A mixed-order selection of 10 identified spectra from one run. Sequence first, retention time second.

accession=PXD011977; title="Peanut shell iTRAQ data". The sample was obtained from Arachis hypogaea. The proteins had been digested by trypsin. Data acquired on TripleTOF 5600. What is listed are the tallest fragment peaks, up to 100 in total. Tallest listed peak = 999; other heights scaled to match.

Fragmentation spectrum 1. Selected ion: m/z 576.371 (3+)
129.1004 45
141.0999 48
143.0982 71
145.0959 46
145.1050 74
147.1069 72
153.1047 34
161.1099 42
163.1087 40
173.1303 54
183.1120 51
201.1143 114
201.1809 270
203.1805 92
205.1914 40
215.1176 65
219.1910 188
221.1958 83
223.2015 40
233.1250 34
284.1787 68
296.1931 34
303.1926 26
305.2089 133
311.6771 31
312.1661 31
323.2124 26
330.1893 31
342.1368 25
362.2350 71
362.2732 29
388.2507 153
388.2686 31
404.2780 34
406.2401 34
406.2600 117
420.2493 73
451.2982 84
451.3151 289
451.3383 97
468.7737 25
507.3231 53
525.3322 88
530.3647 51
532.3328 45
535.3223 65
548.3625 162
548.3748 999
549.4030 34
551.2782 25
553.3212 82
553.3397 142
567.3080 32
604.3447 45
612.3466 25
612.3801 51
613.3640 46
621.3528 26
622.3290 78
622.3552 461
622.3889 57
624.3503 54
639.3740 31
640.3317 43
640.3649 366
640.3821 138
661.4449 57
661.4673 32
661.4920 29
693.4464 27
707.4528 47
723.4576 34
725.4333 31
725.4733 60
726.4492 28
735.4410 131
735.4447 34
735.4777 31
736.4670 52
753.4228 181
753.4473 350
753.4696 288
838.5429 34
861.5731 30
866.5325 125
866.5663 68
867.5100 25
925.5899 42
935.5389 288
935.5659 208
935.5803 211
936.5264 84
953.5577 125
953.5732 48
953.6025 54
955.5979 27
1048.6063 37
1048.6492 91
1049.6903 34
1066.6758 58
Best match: [+304.2054]-TFSLLSLLPK[+304.2054] 0.99
Fragment ions: 406.26 (b1), 451.32 (y1), 525.33 (a2), 530.36 (y2-H2O), 535.32 (b2-H2O), 548.37 (y2), 553.32 (b2), 622.36 (b3-H2O), 640.36 (b3), 661.44 (y3), 735.44 (b4-H2O), 753.45 (b4), 861.57 (y5), 866.53 (b5), 935.54 (b6-H2O), 953.56 (b6), 1048.65 (b7-H2O)
Recorded at 54.3 min

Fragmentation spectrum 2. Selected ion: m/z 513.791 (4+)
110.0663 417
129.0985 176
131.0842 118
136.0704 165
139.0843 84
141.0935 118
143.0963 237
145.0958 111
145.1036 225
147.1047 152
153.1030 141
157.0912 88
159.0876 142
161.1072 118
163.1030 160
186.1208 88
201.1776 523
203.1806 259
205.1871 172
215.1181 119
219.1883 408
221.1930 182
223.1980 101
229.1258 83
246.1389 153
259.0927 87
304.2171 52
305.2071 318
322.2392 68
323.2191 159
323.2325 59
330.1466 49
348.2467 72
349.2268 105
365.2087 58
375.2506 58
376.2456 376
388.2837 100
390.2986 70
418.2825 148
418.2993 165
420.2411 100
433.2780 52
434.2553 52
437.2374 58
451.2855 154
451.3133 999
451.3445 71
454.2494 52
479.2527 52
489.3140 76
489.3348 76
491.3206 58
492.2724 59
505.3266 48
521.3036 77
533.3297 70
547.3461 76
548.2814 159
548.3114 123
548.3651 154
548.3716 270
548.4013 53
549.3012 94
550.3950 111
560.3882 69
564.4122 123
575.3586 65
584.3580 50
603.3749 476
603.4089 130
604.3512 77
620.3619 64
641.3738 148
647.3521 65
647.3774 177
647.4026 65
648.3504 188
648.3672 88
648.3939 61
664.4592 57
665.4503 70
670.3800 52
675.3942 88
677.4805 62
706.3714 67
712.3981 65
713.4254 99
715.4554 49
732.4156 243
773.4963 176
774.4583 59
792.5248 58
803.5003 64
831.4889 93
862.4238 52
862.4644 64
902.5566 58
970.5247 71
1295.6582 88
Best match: [+304.2054]-IEQGVAEGSSEIPK[+304.2054] 0.99
Fragment ions: 390.30 (a1), 418.30 (b1), 451.31 (y1), 547.35 (b2), 548.37 (y2), 647.40 (a3), 675.39 (b3), 732.42 (b4), 831.49 (b5)
Recorded at 20.4 min

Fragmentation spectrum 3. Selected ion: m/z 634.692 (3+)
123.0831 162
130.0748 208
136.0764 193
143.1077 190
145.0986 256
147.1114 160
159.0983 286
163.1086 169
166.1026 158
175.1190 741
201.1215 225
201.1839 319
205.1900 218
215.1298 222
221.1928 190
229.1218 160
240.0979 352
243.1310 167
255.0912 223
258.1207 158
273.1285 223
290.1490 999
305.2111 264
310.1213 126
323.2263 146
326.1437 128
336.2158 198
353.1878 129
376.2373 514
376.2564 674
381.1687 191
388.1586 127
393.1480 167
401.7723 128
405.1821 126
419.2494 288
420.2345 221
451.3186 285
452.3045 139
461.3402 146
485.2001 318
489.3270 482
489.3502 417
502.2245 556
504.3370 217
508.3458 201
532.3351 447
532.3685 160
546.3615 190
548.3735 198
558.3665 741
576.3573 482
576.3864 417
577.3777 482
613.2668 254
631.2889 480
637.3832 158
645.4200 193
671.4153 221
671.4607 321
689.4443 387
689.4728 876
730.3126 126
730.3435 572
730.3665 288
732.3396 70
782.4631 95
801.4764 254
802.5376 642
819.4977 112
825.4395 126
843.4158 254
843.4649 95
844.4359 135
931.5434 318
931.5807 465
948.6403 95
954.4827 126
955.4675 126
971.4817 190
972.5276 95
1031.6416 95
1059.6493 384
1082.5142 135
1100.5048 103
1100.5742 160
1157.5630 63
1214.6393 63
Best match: [+304.2054]-ALSILEQLVEPDDR 0.99
Fragment ions: 175.12 (y1), 290.15 (y2), 305.21 (whole tag), 376.26 (b1), 461.34 (a2), 485.20 (y4-NH3), 489.33 (b2), 502.22 (y4), 548.37 (a3), 576.36 (b3), 613.27 (y5-H2O), 689.44 (b4), 730.34 (y6), 802.54 (b5), 843.42 (y7), 931.58 (b6), 971.48 (y8), 1031.64 (a7), 1059.65 (b7), 1082.51 (y9-H2O), 1100.50 (y9)
Recorded at 59.3 min

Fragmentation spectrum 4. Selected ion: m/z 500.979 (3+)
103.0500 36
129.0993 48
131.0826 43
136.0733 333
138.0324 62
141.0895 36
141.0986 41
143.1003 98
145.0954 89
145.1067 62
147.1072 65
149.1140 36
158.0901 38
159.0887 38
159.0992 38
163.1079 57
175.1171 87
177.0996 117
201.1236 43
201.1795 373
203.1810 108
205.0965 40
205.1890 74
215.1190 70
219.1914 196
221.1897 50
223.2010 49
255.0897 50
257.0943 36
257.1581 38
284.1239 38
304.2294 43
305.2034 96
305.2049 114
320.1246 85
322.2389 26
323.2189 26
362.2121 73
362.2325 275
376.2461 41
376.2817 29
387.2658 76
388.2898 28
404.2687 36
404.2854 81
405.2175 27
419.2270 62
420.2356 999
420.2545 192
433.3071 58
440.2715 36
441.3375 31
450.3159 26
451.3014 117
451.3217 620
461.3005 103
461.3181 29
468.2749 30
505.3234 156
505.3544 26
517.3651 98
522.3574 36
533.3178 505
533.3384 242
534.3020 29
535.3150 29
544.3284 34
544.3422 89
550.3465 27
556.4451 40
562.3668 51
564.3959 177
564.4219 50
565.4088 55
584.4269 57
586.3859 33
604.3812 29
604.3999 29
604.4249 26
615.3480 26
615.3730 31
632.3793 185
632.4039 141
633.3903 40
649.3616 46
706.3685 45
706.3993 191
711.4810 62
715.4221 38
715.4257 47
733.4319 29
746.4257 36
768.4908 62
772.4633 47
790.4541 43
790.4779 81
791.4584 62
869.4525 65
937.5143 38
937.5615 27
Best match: [+304.2054]-DLVTGFLK[+304.2054] 0.99
Fragment ions: 419.23 (int. TGFL), 420.24 (b1), 433.31 (y1-H2O), 451.32 (y1), 505.32 (a2), 533.32 (b2), 564.40 (y2), 604.40 (a3), 632.40 (b3), 711.48 (y3), 715.43 (b4-H2O), 733.43 (b4), 768.49 (y4), 772.46 (b5-H2O), 790.45 (b5), 937.51 (b6)
Recorded at 32.1 min

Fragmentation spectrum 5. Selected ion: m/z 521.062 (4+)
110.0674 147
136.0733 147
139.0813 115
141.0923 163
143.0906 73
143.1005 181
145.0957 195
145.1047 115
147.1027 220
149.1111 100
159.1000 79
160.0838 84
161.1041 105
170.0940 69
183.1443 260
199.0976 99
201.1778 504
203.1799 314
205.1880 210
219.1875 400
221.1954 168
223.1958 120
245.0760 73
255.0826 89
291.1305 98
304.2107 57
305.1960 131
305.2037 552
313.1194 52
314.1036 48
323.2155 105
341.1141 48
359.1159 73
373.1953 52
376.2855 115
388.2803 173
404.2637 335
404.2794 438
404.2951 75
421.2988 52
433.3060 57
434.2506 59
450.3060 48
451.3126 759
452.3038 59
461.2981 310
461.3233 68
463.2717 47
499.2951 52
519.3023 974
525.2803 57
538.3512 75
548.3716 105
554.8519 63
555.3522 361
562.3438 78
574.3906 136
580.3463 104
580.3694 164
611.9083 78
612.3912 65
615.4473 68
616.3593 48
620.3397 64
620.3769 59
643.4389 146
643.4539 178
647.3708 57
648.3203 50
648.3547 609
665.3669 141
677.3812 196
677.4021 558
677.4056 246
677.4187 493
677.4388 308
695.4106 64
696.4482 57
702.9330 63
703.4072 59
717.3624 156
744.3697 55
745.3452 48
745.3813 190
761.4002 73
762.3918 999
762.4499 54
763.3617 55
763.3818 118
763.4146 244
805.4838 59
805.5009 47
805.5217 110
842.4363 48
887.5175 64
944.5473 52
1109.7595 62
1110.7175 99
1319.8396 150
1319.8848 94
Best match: [+304.2054]-VDENPIK[+304.2054]PEK[+304.2054] 0.99
Fragment ions: 359.12 (int. DEN), 376.29 (a1), 404.28 (b1), 433.31 (y1-H2O), 451.31 (y1), 519.30 (b2), 555.35 (y4++), 562.34 (y2-H2O), 580.37 (y2), 611.91 (y5++), 643.44 (int. PIK[+304.2054]), 648.35 (b3), 677.42 (y3), 702.93 (b7++), 744.37 (b4-H2O), 745.38 (b4-NH3), 762.39 (b4), 842.44 (b5-NH3), 1319.84 (y6)
Recorded at 9.1 min

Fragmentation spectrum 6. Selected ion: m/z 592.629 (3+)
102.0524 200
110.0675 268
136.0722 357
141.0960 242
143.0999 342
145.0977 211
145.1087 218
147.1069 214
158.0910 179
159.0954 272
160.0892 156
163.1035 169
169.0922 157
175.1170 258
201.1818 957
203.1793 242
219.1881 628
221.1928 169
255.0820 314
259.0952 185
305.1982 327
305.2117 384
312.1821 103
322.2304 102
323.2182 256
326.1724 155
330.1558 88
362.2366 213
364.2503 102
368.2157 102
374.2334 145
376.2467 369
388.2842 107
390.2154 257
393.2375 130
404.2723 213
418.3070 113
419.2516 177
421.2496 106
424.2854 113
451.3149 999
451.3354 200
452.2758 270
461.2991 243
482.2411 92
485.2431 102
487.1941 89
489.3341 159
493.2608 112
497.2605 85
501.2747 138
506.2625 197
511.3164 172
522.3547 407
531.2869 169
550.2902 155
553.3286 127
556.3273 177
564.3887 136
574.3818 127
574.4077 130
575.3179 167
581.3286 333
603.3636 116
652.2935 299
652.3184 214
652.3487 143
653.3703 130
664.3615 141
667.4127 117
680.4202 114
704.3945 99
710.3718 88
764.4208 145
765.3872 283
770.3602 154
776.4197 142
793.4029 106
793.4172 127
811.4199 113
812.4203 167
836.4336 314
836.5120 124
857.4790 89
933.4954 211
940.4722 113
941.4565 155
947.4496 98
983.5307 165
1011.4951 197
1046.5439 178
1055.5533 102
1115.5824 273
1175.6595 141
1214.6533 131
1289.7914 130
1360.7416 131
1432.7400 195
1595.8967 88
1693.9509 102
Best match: [+304.2054]-FETEEAIFDSQR 0.99
Fragment ions: 158.09 (y1-NH3), 175.12 (y1), 305.21 (whole tag), 390.22 (y3), 424.29 (a1), 452.28 (b1), 553.33 (a2), 581.33 (b2), 652.29 (y5), 664.36 (b3-H2O), 765.39 (y6), 793.40 (b4-H2O), 811.42 (b4), 836.43 (y7), 940.47 (b5), 947.45 (y8-H2O), 1011.50 (b6)
Recorded at 33.1 min

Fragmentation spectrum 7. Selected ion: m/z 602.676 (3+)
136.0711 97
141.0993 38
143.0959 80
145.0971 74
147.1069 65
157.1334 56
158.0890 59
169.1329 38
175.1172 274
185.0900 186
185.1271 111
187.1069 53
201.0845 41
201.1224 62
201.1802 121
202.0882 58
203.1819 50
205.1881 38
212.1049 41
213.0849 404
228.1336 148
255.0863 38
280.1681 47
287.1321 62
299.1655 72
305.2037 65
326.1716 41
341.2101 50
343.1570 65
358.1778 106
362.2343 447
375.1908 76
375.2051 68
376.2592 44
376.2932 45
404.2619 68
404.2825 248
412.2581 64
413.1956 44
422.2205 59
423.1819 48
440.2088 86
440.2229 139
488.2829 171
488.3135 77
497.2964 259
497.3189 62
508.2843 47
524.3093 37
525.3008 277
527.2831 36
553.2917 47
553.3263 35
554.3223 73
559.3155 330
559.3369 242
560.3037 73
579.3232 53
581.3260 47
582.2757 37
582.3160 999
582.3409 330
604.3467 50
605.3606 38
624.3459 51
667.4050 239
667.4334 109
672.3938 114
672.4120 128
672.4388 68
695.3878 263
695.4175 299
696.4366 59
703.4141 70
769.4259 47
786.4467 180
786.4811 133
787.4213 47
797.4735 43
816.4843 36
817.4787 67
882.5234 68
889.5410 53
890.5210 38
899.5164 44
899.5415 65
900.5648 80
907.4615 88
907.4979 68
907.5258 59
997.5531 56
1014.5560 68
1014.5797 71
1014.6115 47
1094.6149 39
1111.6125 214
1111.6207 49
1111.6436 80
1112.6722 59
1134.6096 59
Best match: [+304.2054]-GYGIPDLNLAIAER 0.99
Fragment ions: 175.12 (y1), 280.17 (y5++), 287.13 (y2-NH3), 326.17 (int. IPD), 358.18 (y3-NH3), 362.23 (b1), 375.21 (y3), 412.26 (int. LNLA), 488.28 (y4), 497.30 (a2), 525.30 (b2), 554.32 (a3), 559.32 (y5), 582.32 (b3), 604.35 (y11-NH3++), 672.41 (y6), 769.43 (y7-NH3), 786.45 (y7), 899.54 (y8), 907.50 (b6), 1014.56 (y9), 1111.61 (y10), 1134.61 (b8)
Recorded at 40.1 min

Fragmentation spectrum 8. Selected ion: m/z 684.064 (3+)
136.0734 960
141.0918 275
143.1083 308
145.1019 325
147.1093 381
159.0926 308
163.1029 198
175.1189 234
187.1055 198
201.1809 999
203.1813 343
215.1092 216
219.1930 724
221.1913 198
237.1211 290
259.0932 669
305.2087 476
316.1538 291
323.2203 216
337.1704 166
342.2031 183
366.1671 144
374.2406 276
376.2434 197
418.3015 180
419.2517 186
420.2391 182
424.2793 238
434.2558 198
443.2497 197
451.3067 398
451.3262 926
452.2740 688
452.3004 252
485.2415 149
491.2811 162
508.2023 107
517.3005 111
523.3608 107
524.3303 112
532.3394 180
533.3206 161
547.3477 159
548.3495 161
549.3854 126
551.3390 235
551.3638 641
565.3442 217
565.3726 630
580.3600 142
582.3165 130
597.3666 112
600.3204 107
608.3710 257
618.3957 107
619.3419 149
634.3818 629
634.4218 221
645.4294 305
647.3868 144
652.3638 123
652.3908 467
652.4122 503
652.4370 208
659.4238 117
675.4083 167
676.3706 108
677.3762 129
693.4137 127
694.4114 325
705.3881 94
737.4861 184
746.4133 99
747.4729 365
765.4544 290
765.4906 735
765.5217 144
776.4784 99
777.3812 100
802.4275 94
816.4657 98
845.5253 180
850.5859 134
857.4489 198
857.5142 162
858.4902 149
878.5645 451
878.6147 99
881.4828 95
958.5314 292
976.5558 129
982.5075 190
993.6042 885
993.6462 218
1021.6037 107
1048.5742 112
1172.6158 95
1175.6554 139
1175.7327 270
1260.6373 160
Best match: [+304.2054]-FVTLIDVTYENK[+304.2054] 0.99
Fragment ions: 136.07 (immonium Y), 316.15 (int. DVT), 342.20 (int. LID), 420.24 (y4-H2O++), 424.28 (a1), 451.33 (y1), 452.27 (b1), 523.36 (a2), 548.35 (y2-NH3), 551.34 (b2), 565.37 (y2), 634.38 (b3-H2O), 652.39 (b3), 677.38 (y3-NH3), 694.41 (y3), 747.47 (b4-H2O), 765.49 (b4), 878.56 (b5), 958.53 (y5), 993.60 (b6), 1172.62 (y7)
Recorded at 51.9 min

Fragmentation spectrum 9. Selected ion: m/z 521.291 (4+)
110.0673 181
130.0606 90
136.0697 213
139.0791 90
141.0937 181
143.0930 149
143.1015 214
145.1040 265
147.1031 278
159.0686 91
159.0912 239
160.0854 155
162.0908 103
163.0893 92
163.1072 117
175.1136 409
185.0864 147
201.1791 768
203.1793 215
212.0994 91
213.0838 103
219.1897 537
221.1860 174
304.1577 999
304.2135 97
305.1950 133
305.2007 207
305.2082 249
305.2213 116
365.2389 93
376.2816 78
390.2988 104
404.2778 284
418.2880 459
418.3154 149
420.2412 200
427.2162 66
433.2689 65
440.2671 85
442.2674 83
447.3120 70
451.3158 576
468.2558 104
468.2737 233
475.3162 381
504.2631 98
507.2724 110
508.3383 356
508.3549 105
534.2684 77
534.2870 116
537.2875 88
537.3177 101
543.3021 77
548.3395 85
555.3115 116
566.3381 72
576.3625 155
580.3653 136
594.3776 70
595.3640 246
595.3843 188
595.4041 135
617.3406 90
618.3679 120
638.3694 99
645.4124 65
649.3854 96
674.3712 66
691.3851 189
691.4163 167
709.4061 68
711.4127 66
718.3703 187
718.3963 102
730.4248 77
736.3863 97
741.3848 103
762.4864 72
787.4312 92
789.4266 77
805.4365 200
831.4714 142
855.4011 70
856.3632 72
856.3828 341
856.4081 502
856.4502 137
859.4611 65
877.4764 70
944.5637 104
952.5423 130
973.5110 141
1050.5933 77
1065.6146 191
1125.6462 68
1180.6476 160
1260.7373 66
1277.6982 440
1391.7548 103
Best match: [+304.2054]-LTGDNPDLTK[+304.2054]DER 0.98
Fragment ions: 304.16 (y2), 390.30 (a1), 468.26 (y5-NH3++), 576.36 (b3), 691.39 (b4), 787.43 (b5-H2O), 805.44 (b5), 952.54 (y5), 1065.61 (y6), 1180.65 (y7), 1277.70 (y8), 1391.75 (y9)
Recorded at 10.0 min

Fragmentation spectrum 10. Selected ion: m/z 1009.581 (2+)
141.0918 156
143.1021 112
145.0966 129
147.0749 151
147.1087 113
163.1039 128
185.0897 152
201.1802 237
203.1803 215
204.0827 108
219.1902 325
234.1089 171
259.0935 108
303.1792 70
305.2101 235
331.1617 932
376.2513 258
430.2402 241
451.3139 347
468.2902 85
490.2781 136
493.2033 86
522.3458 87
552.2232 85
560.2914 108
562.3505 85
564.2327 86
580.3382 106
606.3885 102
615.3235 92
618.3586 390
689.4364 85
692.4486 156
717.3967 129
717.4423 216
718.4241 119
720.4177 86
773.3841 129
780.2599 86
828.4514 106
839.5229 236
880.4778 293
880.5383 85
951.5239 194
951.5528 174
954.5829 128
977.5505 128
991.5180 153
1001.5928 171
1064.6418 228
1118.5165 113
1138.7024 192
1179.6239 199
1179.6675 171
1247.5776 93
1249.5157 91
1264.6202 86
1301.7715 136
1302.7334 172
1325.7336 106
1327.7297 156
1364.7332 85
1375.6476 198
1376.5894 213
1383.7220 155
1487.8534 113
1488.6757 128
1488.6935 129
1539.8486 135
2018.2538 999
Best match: [+304.2054]-ANQVYAIDFGLAK[+304.2054] 0.99
Fragment ions: 305.21 (whole tag), 376.25 (b1), 451.31 (y1), 522.35 (y2), 618.36 (b3), 692.45 (y4), 839.52 (y5), 880.48 (b5), 951.52 (b6), 1179.62 (b8), 1383.72 (b10)
Recorded at 34.0 min